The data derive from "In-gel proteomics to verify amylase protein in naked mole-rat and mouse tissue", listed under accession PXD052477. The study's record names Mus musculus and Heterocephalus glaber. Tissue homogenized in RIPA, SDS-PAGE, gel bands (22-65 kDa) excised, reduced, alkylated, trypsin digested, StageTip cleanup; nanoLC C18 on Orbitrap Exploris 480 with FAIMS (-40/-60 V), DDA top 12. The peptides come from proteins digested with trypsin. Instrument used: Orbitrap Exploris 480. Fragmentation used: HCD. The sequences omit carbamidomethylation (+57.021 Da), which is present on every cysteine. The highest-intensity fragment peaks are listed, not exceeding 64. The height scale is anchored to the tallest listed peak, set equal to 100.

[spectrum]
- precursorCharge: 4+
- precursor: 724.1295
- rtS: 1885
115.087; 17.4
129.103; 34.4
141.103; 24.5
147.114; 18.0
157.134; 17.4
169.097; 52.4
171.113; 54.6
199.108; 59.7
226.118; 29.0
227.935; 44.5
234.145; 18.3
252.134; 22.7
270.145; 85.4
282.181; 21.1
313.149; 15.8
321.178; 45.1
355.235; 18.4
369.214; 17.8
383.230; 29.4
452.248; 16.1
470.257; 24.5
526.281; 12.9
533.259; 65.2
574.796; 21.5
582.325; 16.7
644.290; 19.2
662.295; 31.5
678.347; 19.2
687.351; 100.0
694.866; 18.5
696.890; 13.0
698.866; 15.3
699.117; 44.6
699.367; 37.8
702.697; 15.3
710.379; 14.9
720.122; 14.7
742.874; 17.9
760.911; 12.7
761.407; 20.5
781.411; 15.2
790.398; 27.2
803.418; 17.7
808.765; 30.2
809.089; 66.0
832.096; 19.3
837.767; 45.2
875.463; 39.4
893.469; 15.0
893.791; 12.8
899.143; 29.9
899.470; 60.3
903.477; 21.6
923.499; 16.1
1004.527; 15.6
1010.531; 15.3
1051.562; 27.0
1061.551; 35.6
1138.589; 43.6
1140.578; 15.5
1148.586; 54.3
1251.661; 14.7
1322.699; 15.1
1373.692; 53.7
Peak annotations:
- y13++, 687.351
- b3, 270.145
- y5, 533.259
- y25+++ isotope, 899.470
- b2, 199.108
- a2, 171.113
- y11, 1148.586
- y13, 1373.692
- internal PA, 169.097
- y23+++, 837.767
- y3, 321.178
- y26++++ isotope, 699.117
- y24+++, 875.463
- y26++++ 2nd isotope, 699.367
- y10, 1061.551
- y1-H2O, 129.103
- y6, 662.295
- y22+++, 808.765
- y25+++, 899.143
- b4, 383.230
- internal QP, 226.118
- y7, 790.398
- b5, 470.257
- internal PA-CO, 141.103
- b3-H2O, 252.134
- y8, 903.477
- y11++, 574.796
- internal PAL, 282.181
- b14++ isotope, 761.407
- y6-H2O, 644.290
- b7-H2O, 678.347
- a4, 355.235
- y2, 234.145
- y1, 147.114
- y14-NH3++, 742.874
- internal PALS, 369.214
- b11++, 582.325
- y8++, 452.248
- internal PQS, 313.149
- y9, 1004.527
- y26++++, 698.866
- b13++, 696.890
- b14++, 760.911
Proposed peptides: {"TPALSPQ[Deamidated]RPLTTQQPQSGTLKEPDSSK": "70%", "TPALSPQRPLTTQ[Deamidated]QPQSGTLKEPDSSK": "10%", "TPALSPQRPLTTQQ[Deamidated]PQSGTLKEPDSSK": "10%"}
The site of the modification is ambiguous.
Source protein: Synapsin-2 (Syn2, Q64332); Organism: Mus musculus; Measured neutral mass: 2892.489 Da